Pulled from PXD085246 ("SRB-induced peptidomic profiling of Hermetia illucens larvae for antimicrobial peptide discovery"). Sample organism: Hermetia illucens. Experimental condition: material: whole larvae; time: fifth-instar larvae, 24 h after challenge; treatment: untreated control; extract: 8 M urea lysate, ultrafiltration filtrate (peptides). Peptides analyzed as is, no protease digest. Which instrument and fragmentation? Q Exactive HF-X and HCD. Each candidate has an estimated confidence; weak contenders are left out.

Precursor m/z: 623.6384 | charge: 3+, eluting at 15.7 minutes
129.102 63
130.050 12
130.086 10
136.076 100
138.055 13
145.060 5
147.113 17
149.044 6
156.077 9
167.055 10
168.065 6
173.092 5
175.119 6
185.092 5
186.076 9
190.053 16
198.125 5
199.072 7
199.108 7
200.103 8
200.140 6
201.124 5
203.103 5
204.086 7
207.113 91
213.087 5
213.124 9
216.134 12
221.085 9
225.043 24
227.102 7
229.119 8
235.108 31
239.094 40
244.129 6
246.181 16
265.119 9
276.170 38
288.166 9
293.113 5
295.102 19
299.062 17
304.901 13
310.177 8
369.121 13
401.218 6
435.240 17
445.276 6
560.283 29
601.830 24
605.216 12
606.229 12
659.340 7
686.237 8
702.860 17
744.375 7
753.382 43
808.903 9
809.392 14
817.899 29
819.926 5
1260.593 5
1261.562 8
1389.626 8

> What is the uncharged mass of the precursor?
(m/z − 1.00728) × 3 = 1867.893 Da.

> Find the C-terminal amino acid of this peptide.
Lysine, written K.

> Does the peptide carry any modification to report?
No, none to report.

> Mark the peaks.
immonium Y 136.08
a2 207.11
y1-H2O 129.10
y14^2 753.38
b2 235.11
y15^2 817.90
y11^2 601.83
y13^2 702.86
y1 147.11
y2 246.18
y15-NH3^2 809.39
y1-NH3 130.09
YE-CO internal 265.12
y15-H2O^2 808.90
AQ internal 200.10
EV internal 229.12
y14-H2O^2 744.38
y12^2 659.34
y4 445.28
YE internal 293.11
EV-CO internal 201.12

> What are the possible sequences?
{"AYETSDGTSRQEVAQVK": 0.99}

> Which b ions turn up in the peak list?
b2.